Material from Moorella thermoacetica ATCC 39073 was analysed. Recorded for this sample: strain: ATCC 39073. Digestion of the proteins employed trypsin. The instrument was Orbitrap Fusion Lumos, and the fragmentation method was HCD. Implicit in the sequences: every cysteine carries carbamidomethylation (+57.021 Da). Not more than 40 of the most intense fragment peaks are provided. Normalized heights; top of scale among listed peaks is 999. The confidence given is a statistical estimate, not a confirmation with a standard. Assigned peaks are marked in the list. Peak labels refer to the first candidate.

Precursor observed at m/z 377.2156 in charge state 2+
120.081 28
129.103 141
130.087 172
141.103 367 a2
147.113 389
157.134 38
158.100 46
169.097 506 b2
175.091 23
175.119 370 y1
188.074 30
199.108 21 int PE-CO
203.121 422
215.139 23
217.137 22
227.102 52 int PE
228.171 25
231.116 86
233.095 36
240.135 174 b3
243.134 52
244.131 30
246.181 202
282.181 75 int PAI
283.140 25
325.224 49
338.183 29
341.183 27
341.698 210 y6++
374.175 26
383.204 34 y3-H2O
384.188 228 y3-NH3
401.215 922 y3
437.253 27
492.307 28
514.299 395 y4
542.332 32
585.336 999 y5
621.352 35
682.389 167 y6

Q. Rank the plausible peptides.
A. APAIPER
Reliability: 99%

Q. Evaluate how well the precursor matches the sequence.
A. From the calculated m/z, 377.2163, an error of -1.9 ppm follows.

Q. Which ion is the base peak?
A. Ion: y5. m/z: 585.336. Corresponds to the last 5 residues (AIPER), charge 1+.